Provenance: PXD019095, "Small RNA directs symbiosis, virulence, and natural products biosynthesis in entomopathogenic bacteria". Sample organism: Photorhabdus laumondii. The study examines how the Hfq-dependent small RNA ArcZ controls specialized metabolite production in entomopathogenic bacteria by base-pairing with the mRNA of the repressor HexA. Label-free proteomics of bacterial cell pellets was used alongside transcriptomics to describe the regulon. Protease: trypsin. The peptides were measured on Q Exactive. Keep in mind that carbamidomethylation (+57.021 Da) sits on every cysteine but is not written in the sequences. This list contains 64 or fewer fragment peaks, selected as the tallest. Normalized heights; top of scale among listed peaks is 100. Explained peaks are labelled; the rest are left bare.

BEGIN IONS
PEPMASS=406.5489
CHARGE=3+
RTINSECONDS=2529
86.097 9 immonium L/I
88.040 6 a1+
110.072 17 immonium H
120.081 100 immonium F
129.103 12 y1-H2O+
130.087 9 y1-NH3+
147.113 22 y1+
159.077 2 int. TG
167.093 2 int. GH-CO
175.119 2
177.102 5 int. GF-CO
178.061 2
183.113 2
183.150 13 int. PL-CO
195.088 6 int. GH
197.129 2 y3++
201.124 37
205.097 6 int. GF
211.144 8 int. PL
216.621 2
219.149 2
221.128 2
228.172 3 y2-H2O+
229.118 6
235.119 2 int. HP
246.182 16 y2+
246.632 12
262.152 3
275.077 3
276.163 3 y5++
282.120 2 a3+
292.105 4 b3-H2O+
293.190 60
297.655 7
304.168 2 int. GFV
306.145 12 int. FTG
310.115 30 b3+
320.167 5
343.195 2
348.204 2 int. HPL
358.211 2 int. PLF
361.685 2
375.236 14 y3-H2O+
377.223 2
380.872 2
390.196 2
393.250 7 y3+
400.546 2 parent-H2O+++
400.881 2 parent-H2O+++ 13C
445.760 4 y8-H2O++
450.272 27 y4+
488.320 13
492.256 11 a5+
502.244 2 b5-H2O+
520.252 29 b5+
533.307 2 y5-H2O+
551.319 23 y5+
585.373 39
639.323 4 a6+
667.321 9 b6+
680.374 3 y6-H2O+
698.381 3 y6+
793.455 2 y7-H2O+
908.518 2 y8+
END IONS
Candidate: DGHPLFTGFVK - firm, 99%
Mods: none
Formula: C58H84N14O15
Intensity explained: 68%
Protein: CTP synthase (pyrG, Q7N836)
Residues: 524-534
Protein's organism: Photorhabdus laumondii
Order not fixed by the main ion series: D1-H3, P4-L5